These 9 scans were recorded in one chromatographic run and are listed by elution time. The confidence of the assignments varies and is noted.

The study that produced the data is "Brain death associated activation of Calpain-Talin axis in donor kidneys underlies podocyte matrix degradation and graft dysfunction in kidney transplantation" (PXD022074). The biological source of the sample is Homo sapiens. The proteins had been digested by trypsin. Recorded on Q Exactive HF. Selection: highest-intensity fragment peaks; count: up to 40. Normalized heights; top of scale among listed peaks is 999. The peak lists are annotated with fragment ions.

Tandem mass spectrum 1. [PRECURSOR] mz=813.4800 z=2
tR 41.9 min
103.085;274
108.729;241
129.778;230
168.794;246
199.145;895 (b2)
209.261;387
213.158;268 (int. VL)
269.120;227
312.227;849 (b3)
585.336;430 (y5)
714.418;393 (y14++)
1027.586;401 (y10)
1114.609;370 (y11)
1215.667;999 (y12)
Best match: VVLVTSGGTKVPLEAR - highly likely, 90%
Matched intensity: 74%
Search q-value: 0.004
Precursor neutral mass: 1624.945 Da

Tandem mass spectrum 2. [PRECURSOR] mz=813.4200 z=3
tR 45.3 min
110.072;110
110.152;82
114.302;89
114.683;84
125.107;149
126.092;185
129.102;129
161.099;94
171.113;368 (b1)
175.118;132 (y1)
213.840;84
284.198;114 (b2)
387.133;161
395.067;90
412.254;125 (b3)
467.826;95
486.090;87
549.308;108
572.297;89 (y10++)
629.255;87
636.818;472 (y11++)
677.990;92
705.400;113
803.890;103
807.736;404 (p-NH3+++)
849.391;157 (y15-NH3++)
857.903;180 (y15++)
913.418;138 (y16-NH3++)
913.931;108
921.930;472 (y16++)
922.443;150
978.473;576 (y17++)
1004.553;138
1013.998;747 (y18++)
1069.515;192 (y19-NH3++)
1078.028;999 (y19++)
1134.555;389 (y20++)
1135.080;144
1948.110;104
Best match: (+42.01)-KIQALQQQADEAEDRAQGLQR - about even, 40%; alternatively anything else - about even, 60%
Precursor neutral mass: 2437.238 Da

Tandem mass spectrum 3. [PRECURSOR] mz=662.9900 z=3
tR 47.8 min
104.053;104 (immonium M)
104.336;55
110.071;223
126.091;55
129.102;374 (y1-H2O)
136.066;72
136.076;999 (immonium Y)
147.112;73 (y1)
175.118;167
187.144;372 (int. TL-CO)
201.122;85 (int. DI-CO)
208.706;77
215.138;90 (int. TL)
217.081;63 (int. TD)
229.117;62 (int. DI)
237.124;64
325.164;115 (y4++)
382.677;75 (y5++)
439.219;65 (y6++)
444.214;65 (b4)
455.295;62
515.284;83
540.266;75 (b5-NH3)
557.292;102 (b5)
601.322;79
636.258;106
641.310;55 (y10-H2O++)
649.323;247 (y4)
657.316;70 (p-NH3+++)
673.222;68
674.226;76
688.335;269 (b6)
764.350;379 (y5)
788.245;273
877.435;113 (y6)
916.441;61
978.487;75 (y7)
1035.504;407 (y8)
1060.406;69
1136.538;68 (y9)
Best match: (+42.01)-KGTDIMYTGTLDC(+57.02)WRK - about even, 50%; alternatively anything else - about even, 50%
Precursor neutral mass: 1985.948 Da

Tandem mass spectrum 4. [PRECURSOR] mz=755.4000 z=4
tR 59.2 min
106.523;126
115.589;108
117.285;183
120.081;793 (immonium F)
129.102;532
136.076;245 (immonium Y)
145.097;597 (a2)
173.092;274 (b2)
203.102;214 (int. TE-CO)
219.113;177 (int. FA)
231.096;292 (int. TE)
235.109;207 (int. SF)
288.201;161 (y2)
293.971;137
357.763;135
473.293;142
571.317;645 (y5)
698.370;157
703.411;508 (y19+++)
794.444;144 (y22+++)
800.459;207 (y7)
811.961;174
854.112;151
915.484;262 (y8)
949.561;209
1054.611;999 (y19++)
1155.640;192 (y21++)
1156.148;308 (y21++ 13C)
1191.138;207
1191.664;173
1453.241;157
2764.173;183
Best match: TATESFASDPILYRPVAVALDTKGPEIR at M+1 - less likely, 35%; alternatively anything else - more likely than not, 65%
Precursor neutral mass: 3017.571 Da (M+1 peak)

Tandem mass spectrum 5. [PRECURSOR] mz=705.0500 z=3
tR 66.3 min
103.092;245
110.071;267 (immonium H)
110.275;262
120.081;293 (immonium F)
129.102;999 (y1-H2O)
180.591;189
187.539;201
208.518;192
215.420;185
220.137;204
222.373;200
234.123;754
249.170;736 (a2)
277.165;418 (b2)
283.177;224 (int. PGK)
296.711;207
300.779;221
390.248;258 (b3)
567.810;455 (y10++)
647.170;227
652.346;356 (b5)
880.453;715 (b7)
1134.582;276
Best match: (+26.02)-IHLFDIDVPGKITFQESK - about even, 40%; alternatively anything else - about even, 60%
Precursor neutral mass: 2112.128 Da

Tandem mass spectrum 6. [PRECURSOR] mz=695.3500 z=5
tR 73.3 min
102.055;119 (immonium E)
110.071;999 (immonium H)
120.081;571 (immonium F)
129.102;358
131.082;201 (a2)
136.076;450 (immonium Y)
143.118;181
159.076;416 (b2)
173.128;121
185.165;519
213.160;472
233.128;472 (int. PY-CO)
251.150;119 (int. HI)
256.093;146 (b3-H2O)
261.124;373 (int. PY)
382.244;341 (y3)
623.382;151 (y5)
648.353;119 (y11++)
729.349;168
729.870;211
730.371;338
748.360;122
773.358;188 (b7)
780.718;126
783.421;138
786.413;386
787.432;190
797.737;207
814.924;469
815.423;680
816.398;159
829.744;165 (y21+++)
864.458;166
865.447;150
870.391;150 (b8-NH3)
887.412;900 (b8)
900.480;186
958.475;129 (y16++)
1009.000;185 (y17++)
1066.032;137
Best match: ASDEEKINPPPYLTC(+57.02)ESFPHAVDHILQHLL at M+2 - highly likely, 90%
Matched intensity: 53%
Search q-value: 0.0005
Precursor neutral mass: 3471.714 Da (M+2 peak)

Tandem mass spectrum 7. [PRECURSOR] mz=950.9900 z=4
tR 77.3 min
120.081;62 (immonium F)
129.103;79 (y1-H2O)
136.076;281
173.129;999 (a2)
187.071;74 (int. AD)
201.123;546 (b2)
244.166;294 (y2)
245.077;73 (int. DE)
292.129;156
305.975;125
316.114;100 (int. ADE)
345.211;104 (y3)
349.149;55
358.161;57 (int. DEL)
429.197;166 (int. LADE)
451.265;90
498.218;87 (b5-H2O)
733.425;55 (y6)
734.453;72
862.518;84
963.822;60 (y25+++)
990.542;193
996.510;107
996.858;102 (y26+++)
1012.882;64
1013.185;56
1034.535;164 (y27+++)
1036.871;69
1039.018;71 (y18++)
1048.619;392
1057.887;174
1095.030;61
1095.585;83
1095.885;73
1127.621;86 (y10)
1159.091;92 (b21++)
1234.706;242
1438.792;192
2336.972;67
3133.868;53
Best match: SLADELALVDVLEDKLKGEMM(+15.99)DLQ(+0.98)HGSLFLQTPK - less likely, 35%; alternatively SLADELALVDVLEDKLKGEM(+15.99)MDLQ(+0.98)HGSLFLQTPK - less likely, 30%; alternatively SLADELALVDVLEDKLKGEM(+15.99)MDLQHGSLFLQTPK at M+1 - less likely, 20%; alternatively anything else - less likely, 15%
Precursor neutral mass: 3799.931 Da

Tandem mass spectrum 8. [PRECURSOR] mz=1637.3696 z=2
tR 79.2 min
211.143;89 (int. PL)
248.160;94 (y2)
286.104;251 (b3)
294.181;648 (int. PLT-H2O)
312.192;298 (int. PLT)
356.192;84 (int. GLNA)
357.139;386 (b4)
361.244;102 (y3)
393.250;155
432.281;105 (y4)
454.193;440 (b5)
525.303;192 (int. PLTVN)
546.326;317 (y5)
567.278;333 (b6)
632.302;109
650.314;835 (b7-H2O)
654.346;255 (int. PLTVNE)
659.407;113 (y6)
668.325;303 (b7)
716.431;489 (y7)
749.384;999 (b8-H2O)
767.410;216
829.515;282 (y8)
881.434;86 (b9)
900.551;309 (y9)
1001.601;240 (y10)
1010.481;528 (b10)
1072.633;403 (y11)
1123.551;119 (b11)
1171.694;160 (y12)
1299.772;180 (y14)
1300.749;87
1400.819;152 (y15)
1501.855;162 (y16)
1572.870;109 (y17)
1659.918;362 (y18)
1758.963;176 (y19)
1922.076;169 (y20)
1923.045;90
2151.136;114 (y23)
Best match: (+26.02)-SGDAPLTVNELGTAYVSATTGAVATALGLNALTK - highly likely, 90%
Matched intensity: 94%
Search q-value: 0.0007
Precursor neutral mass: 3272.725 Da

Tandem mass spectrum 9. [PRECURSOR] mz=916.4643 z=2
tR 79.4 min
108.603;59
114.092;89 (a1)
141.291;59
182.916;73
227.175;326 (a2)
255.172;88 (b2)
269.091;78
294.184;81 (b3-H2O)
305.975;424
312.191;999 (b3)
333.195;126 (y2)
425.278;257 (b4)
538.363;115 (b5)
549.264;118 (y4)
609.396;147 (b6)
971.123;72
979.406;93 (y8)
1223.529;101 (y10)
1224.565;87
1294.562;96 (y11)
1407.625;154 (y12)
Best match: (+42.01)-VLGILAMIDEGETDWK - highly likely, 90%
Matched intensity: 77%
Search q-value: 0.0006
Precursor neutral mass: 1830.914 Da